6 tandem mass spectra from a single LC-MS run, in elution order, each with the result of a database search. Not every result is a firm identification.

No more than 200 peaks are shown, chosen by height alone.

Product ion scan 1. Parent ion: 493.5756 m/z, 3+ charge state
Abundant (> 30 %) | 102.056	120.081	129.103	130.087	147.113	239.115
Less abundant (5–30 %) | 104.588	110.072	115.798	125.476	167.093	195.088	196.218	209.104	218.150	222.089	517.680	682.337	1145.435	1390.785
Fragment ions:
147.113,y1 +K
218.150,y2 +A
682.337,y6
239.115,b2 +TH
129.103,y1-H2O
130.087,y1-NH3
209.104,int(HA)
102.056,imm. E
110.072,imm. H
120.081,imm. F
Best match: THAKTEEETSFAK
P(correct): 90%
Modified residues: none | Molecular formula: C63H99N17O24 | Bond coverage: 4 of 12 | Order not fixed by the main ion series: T1-H2, A3-E7, E8-F11

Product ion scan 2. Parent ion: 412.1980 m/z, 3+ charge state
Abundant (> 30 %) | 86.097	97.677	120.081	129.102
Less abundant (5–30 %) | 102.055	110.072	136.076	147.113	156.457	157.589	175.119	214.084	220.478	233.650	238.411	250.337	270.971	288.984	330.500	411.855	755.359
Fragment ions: no ion series assigned
Best match: not identified

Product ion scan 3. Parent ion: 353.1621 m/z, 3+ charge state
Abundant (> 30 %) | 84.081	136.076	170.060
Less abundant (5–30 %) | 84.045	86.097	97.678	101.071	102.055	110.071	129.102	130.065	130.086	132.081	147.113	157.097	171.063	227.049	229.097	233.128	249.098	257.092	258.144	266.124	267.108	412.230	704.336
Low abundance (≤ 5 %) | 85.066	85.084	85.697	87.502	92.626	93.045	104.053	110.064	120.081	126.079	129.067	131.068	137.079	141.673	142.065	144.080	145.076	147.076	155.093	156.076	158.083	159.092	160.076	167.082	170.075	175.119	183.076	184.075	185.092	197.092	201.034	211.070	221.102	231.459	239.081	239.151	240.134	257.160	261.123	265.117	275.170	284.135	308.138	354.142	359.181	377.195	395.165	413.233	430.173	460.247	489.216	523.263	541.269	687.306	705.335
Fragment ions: no ion series assigned
Best match: unidentified

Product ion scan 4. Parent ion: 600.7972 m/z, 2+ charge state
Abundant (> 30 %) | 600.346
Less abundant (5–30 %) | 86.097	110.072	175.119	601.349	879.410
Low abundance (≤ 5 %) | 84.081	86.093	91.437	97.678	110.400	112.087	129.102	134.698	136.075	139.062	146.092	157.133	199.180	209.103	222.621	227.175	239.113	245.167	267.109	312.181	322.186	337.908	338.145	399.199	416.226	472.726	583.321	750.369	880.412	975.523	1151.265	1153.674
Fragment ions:
175.119,y1 +R
312.181,y2 +H
750.369,y5 +YQF
879.410,y6 +E
322.186,b3 +LAH
157.133,a2
209.103,int(AH)
239.113,int(HE-CO)
267.109,int(HE)
338.145,int(AHE)
86.097,imm. L/I
110.072,imm. H
112.087,imm. R-NH3
136.075,imm. Y
880.412,y6 iso1
Best match: LAHEYQFHR
P(correct): 35%
Other possibilities: anything else [65%]

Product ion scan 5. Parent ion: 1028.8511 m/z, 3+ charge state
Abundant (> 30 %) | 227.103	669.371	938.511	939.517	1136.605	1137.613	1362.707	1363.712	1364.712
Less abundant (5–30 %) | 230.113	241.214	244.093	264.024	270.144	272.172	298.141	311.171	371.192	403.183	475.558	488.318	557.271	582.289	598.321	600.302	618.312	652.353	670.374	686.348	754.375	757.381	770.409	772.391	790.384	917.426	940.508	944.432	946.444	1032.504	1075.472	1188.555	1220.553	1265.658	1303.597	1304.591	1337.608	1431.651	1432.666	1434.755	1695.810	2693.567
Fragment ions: no ion series assigned
Best match: no reliable match
Several fragments fit a peptide of similar m/z: TQTSTVTASSPVNIFDAPEPTPATPASAAPR, 3+, precursor 1028.19. Ions: b2 230.113, y2 272.172, b6 618.312, y7 669.371, y10 938.511, y12 1136.605, y14 1362.707

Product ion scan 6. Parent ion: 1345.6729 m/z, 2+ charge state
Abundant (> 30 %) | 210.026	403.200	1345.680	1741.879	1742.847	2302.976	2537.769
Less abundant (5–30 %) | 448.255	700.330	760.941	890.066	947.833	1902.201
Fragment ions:
1741.879,y16
403.200,b4
1345.680,prec²⁺
Best match: SMALVTTSGTPC[Carbamidomethyl]IGDVGGELVQEIQK
P(correct): 60%
Other possibilities: anything else [40%]

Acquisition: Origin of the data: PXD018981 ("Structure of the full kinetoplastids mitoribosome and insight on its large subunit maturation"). The study covers Leishmania tarentolae and Trypanosoma cruzi cruzi. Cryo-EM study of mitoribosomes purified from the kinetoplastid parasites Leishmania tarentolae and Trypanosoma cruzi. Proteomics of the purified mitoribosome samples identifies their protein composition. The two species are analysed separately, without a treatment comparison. The sample was digested using trypsin. MS/MS on Q Exactive, fragmentation by HCD.